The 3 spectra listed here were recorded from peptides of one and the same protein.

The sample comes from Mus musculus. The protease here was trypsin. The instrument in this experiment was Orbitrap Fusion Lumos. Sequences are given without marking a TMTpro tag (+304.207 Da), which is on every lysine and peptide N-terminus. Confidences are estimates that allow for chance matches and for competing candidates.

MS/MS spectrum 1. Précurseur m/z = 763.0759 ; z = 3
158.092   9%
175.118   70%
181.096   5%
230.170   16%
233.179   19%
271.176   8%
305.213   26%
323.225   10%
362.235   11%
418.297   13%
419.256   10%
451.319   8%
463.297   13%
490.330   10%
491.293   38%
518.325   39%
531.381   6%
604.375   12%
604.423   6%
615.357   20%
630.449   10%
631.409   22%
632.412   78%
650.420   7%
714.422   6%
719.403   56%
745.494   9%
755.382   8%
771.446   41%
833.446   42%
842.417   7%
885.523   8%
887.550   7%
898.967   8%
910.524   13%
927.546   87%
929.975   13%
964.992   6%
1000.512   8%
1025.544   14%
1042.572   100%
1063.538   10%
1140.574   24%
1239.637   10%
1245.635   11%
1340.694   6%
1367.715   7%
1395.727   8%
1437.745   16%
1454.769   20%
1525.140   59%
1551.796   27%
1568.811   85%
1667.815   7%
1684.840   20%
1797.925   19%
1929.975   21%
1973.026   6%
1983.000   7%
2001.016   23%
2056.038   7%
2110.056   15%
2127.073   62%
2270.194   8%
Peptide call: WIDNPTVDDRGVGQAAIR, probability 0.99
Fragment ions:
175.118 y1
615.357 y6
714.422 y7
771.446 y8
927.546 y9
1042.572 y10
1454.769 y14
1568.811 y15
842.417 y16^2
898.967 y17^2
491.293 b1
604.375 b2
719.403 b3
833.446 b4
1245.635 b8
964.992 b15^2
1000.512 b16^2
158.092 y1-17
271.176 y2-17
910.524 y9-17
1025.544 y10-17
1140.574 y11-17
1239.637 y12-17
1340.694 y13-17
1437.745 y14-17
1551.796 y15-17
1983.000 b16-17
463.297 a1
305.213 cleaved tag

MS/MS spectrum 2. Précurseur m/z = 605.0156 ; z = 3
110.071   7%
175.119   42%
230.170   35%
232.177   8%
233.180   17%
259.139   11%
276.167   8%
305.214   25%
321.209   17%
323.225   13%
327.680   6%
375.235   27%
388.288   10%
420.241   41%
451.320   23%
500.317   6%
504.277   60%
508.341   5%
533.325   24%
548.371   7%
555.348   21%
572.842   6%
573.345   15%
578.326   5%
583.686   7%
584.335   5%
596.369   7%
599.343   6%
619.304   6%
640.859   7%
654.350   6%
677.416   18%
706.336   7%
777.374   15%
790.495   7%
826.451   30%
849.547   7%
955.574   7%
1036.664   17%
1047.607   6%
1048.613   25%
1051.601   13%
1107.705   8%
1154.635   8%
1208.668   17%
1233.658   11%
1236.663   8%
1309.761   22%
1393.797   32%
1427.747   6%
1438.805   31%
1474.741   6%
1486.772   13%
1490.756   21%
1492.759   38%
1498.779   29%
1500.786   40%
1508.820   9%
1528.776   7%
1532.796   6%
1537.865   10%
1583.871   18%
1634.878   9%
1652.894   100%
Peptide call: DIAKASDEVTR, probability 0.99
Fragment ions:
175.119 y1
276.167 y2
375.235 y3
504.277 y4
619.304 y5
706.336 y6
777.374 y7
640.859 y9^2
1393.797 y10
420.241 b1
533.325 b2
1036.664 b4
1107.705 b5
1309.761 b7
1438.805 b8
1537.865 b9
259.139 y2-17
599.343 parent-17^3
305.214 cleaved tag

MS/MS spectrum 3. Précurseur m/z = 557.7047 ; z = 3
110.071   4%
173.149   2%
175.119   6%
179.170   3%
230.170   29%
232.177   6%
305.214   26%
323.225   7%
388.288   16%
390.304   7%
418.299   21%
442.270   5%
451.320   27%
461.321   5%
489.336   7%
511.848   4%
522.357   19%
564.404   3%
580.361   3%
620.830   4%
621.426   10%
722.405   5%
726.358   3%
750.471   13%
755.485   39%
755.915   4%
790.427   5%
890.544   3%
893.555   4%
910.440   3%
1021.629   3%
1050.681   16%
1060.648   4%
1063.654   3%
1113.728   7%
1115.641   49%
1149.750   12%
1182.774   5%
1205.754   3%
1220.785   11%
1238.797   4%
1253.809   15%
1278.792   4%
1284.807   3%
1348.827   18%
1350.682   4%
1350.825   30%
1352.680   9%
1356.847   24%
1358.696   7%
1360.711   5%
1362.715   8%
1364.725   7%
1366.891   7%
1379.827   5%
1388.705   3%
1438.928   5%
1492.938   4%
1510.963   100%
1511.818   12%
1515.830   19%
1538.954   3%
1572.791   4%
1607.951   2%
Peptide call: LAKEVAK, probability 0.99
Fragment ions:
451.320 y1
522.357 y2
621.426 y3
750.471 y4
1182.774 y5
1253.809 y6
418.299 b1
489.336 b2
461.321 b3^2
1050.681 b4
1149.750 b5
1220.785 b6
390.304 a1
305.214 cleaved tag

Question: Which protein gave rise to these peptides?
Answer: Vinculin (Vcl, Q64727).

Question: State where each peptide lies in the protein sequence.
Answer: WIDNPTVDDRGVGQAAIR (503-520), DIAKASDEVTR (953-963), LAKEVAK (964-970).

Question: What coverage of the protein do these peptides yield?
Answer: That is 36 of 1066 residues, so 3%.